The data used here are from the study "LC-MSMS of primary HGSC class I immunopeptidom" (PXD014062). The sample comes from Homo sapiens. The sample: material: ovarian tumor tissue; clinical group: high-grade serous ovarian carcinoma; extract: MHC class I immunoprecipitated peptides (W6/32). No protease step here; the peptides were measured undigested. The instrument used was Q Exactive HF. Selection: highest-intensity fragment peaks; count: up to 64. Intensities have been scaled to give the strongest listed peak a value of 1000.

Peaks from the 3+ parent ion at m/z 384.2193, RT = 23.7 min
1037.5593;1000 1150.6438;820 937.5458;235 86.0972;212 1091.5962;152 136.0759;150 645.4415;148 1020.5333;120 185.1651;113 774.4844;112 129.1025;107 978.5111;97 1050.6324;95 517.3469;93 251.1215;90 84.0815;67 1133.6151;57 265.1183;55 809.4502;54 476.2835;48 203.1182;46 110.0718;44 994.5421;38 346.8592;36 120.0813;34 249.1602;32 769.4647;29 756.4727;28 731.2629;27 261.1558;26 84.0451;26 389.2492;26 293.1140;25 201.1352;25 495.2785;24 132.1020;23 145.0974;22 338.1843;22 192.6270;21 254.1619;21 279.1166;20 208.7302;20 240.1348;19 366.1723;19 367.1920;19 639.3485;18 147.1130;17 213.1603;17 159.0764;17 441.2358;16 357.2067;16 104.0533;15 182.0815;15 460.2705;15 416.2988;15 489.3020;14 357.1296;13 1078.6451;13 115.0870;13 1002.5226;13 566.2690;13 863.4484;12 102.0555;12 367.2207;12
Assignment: RARQYSTRL
Confidence: fairly high
Modifications: none | Molecular formula: C48H83N19O14 | Monoisotopic mass: 1149.6367 Da | Explained intensity: 31% | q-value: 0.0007 | Protein: Ragulator complex protein LAMTOR1 (LAMTOR1, Q6IAA8) | Location: 84-92 | Species: Homo sapiens | Neutral mass: 1149.636 Da | Residues whose order the peaks leave open: A2-R3
Fragment assignments:
Imm-Q-NH3: 84.0451
Imm-L/I: 86.0972
y1: 132.1020
Imm-Y: 136.0759
b3^2: 192.6270
b5^2: 338.1843
b3-NH3: 367.2207
y3: 389.2492
y4: 476.2835
b4-NH3: 495.2785
y5: 639.3485
b7: 863.4484
y8: 994.5421
b8-NH3: 1002.5226
precursor: 1150.6438
Further peaks fit a co-eluting peptide: VIYEKTIRK [z=3] - y1 147.1130, b2 213.1603, y3 416.2988, y4 517.3469, y5 645.4415, y6 774.4844, y7 937.5458, y8 1050.6324